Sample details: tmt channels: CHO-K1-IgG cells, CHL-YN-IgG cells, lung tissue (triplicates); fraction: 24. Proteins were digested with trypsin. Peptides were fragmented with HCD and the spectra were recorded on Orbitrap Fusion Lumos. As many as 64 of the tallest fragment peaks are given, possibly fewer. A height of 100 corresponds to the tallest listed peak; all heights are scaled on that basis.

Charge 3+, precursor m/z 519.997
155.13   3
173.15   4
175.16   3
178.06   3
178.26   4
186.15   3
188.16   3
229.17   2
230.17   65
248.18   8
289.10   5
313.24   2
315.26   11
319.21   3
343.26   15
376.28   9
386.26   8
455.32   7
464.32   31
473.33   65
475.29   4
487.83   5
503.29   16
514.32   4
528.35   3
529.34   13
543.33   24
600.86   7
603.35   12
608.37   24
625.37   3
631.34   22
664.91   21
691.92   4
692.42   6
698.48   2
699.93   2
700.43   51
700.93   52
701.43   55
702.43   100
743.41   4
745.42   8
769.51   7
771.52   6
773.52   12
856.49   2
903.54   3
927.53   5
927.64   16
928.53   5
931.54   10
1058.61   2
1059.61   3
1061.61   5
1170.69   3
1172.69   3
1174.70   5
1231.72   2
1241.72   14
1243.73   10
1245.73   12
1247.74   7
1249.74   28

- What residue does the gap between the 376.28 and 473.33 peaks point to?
  The residue mass of proline (P) is 97.05, which matches the gap of 97.05.

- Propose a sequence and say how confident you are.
  [TMT6plex]-LC[Carbamidomethyl]QPK[TMT6plex]PK[TMT6plex]
Chance of being right: 99%

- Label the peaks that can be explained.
  y1 = 376.28 | y2 = 473.33 | y4 = 927.64 | y4 2+ = 464.32 | y5 2+ = 528.35 | y6 2+ = 608.37 | b1 = 343.26 | b2 = 503.29 | b3 = 631.34 | b5 2+ = 543.33 | y2-H2O = 455.32 | a1 = 315.26 | a2 = 475.29 | a3 = 603.35 | prec-NH3 3+ = 514.32 | internal C[Carbamidomethyl]QPK[TMT6plex] = 743.41 | cleaved tag = 230.17

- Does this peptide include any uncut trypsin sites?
  None.